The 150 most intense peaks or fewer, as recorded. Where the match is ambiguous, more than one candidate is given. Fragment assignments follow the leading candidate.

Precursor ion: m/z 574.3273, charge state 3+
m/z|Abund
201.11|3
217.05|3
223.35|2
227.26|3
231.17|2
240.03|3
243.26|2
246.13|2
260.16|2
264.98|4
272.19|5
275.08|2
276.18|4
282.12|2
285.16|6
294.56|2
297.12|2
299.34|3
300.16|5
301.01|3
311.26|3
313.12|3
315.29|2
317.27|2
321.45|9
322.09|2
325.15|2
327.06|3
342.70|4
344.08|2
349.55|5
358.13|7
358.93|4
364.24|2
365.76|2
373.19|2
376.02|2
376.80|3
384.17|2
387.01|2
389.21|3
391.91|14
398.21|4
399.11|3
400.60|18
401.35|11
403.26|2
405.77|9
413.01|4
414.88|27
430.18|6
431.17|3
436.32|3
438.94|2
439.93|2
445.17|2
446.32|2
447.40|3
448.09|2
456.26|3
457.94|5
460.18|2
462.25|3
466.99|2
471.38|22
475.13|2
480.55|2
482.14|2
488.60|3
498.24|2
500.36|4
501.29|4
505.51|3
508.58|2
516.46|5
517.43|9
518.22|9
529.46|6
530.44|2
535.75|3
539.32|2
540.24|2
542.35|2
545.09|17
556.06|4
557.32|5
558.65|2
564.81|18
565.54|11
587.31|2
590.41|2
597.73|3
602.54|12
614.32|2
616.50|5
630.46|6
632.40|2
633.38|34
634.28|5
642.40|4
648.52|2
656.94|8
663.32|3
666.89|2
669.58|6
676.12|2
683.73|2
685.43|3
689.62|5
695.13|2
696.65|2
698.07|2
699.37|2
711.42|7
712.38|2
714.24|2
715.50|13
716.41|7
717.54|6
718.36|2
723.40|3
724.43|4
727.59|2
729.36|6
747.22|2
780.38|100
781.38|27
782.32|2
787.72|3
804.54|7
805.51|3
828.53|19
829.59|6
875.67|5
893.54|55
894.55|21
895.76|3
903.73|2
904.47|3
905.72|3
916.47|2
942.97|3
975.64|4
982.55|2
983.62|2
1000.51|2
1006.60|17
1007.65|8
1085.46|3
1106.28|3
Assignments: 276.18 y2+ +EK, 389.21 y3+ +I, 518.22 y4+ +E, 633.38 y5+ +D, 780.38 y6+ +F, 893.54 y7+ +L, 1006.60 y8+ +I, 285.16 b2+ +RK, 529.46 b4+ +PF, 616.50 b5+ +S, 715.50 b6+ +V, 828.53 b7+ +I, 414.88 b7++, 471.38 b8++ +L, 545.09 b9++ +F, 602.54 b10++ +D, 500.36 y4-H2O+, 405.77 b7-H2O++, 530.44 b4+ M+1, 634.28 y5+ M+1, 716.41 b6+ M+1, 781.38 y6+ M+1, 829.59 b7+ M+1, 894.55 y7+ M+1, 1007.65 y8+ M+1
Best candidate: RKPFSVILFDEIEK
ID confidence: 0.99
Mods: none
Monoisotopic mass: 1719.9560 Da
Matched intensity: 50%
Bond coverage: 10 of 13
Neutral mass: 1719.960 Da
Order taken from the database: R1-K2, P3-F4, E13-K14

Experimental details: Species: Cutibacterium granulosum DSM 20700. The digest was prepared with trypsin. MS2 spectra: CID, acquired on Orbitrap Fusion Lumos. MS2 resolution: low (0.5 m/z tolerance).